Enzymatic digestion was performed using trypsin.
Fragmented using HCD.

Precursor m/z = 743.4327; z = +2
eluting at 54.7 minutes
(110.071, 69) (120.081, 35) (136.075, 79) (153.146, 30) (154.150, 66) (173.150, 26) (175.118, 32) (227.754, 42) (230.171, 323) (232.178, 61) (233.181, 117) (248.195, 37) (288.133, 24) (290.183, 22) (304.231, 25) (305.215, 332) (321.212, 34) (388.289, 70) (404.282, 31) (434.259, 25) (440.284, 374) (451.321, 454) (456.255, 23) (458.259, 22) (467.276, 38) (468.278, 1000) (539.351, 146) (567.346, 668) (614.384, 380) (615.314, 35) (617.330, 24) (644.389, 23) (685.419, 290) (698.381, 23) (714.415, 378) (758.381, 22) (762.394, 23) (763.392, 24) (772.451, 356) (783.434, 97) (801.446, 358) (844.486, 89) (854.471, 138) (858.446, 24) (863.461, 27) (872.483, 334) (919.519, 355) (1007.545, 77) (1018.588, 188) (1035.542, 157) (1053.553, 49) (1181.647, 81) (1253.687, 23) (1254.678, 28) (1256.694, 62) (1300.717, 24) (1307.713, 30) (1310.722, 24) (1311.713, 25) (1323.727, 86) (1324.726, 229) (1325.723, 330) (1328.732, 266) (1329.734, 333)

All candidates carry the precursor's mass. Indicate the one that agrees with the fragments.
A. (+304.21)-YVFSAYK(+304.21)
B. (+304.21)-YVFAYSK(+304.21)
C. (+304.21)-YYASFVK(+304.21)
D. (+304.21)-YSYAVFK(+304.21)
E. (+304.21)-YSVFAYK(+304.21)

Option: A; peptide: (+304.21)-YVFSAYK(+304.21). Matched b and y ions stand at 12 for A, 8 for B, 4 for C, 4 for D and 8 for E.

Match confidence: 99%
Peak identities: 468.278 b1 | 567.346 b2 | 451.321 y1 | 614.384 y2 | 714.415 b3 | 440.284 a1 | 801.446 b4 | 772.451 y4 | 919.519 y5 | 872.483 b5 | 305.215 tag ion | 685.419 y3 | 1018.588 y6 | 1035.542 b6 | 539.351 a2 | 854.471 b5-H2O | 783.434 b4-H2O | 844.486 a5 | 136.075 imm Y | 1007.545 a6 | 120.081 imm F